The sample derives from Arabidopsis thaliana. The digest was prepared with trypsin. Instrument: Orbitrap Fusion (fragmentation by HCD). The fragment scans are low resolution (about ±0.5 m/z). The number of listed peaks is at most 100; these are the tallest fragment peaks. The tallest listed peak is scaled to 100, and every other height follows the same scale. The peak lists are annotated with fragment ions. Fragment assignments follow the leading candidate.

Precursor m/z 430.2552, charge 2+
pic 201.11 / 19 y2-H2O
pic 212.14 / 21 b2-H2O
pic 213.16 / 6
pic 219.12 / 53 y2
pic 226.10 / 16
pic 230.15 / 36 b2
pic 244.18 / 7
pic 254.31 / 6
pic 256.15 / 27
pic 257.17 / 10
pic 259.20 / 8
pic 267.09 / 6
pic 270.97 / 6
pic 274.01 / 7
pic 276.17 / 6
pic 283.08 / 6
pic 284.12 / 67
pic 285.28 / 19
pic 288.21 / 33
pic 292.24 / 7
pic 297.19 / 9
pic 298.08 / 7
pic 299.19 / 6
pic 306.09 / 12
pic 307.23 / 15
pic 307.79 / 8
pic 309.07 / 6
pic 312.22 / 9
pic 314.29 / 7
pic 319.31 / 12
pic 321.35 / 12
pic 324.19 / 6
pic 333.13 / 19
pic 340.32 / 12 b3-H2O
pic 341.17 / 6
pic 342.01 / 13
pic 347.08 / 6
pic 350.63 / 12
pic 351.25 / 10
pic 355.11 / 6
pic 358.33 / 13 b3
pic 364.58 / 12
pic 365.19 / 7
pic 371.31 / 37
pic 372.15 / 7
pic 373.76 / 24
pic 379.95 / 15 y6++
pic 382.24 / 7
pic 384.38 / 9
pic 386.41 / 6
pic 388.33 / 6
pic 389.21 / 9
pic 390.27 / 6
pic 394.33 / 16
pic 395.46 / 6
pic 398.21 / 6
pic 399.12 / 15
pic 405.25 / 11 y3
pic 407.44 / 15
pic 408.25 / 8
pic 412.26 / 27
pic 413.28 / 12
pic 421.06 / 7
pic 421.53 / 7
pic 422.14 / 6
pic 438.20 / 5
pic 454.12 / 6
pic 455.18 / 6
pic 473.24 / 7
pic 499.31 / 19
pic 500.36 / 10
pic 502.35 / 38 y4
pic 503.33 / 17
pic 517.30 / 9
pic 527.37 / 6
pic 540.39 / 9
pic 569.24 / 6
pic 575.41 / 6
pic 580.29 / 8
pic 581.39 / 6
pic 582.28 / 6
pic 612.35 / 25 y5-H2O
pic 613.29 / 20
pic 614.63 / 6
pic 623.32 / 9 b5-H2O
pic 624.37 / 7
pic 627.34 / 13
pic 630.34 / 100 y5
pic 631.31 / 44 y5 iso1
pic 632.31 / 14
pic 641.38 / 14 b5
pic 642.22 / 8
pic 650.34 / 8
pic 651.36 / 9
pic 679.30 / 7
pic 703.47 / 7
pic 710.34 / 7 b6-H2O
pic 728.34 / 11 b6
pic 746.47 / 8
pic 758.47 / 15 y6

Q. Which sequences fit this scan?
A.
1. TKKPWSL | 99%

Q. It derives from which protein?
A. Fructose-bisphosphate aldolase 6, cytosolic (FBA6, Q9SJQ9), residues 286 to 292 (other genes whose proteins hold it: 3).

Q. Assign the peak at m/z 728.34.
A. For m/z 728.34, the assignment is b6: the first 6 residues (TKKPWS), charge 1+.

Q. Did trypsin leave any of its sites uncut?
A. Uncut after K2; total 1.

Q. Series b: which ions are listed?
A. b2, b3, b5 and b6.